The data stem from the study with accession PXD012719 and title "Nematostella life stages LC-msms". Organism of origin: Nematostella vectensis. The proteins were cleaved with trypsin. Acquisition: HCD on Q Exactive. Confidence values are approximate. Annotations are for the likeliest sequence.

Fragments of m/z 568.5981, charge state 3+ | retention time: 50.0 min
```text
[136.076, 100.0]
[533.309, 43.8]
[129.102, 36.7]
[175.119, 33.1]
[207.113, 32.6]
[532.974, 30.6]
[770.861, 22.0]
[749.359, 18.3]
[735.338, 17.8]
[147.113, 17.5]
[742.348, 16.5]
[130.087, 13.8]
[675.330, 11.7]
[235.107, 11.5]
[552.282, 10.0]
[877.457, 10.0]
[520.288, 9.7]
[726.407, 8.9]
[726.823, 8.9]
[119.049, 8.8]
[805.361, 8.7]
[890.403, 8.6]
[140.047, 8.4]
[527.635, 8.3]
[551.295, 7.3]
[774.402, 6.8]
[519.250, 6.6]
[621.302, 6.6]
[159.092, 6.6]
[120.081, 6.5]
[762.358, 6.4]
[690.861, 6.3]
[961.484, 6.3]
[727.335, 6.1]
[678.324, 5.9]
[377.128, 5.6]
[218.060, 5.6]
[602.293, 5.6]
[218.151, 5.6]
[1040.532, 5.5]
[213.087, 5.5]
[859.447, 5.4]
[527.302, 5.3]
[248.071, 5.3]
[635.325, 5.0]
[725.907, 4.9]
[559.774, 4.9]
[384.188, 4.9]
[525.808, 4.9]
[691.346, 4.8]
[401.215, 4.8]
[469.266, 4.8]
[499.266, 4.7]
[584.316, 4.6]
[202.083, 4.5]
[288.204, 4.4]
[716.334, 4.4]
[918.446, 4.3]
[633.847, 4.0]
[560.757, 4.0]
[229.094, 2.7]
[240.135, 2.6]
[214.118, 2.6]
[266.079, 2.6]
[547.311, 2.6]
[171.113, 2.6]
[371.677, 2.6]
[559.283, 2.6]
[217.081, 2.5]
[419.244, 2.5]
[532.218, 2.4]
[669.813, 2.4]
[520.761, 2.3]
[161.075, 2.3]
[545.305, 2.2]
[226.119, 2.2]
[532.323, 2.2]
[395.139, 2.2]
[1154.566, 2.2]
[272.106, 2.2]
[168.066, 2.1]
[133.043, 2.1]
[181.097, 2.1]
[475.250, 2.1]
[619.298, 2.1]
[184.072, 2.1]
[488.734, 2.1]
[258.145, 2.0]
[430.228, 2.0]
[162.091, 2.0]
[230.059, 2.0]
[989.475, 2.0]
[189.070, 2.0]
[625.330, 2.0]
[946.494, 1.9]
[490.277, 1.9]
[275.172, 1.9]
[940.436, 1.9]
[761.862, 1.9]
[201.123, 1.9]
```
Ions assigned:
175.119,y1
288.204,y2
419.244,y3
520.288,y4
635.325,y5
749.359,y6
877.457,y7
1040.532,y8
520.761,y8^2
1154.566,y9
621.302,y10^2
678.324,y11^2
735.338,y12^2
770.861,y13^2
235.107,b2
859.447,y7-18
430.228,y7-18^2
669.813,y11-17^2
726.823,y12-17^2
761.862,y13-18^2
762.358,y13-17^2
532.218,b5-18
207.113,a2
184.072,internal NS-18
202.083,internal NS
217.081,internal DT
229.094,internal NN
136.076,imm. Y
Top hit: YANNSNYKNDTMIR - near certain
Calculated mass: 1702.7733 Da
Error: -0.5 ppm
Intensity explained: 42%
Cleavages seen: 13 of 13
Protein match: Uncharacterized protein (NEMVEDRAFT_v1g200013, A7RP78)
Location: 36-49
Precursor neutral mass: 1702.772 Da
Residues whose order the peaks leave open: none